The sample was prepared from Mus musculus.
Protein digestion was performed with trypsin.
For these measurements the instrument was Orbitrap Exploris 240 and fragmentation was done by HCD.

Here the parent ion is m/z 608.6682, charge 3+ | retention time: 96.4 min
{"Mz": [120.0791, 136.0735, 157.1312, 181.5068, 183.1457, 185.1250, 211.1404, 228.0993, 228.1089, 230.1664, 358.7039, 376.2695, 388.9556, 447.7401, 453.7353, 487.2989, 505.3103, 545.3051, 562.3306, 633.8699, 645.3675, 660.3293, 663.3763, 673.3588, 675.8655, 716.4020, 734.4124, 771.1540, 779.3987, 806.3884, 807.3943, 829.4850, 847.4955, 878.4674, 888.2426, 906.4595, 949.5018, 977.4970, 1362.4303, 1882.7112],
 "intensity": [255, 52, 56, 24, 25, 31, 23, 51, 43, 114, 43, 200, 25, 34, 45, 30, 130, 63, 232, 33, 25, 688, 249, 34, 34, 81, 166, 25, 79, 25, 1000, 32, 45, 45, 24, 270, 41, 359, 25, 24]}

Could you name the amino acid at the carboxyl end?
Lysine (K)

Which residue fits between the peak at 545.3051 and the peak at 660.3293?
The gap is 115.0242, which matches asparagine (N) with deamidation, residue mass 115.0269.

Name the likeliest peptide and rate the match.
(tmt)-TVDN(deam)FVALATGEK(tmt) (near certain, 99%)

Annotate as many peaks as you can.
807.3943 b5, 660.3293 b4, 977.4970 b7, 906.4595 b6, 120.0791 immonium F, 663.3763 y4, 562.3306 y3, 376.2695 y1, 734.4124 y5, 505.3103 y2, 230.1664 intact tag, 716.4020 y5-H2O, 779.3987 a5, 545.3051 b3, 157.1312 int(AL-CO), 878.4674 a6, 847.4955 y6, 358.7039 y5-H2O(2+), 949.5018 a7, 829.4850 y6-H2O, 185.1250 int(AL), 487.2989 y2-H2O, 645.3675 y4-H2O

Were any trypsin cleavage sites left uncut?
The peptide contains none.

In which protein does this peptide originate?
Peptidyl-prolyl cis-trans isomerase B (Ppib, P24369), residues 72 to 84.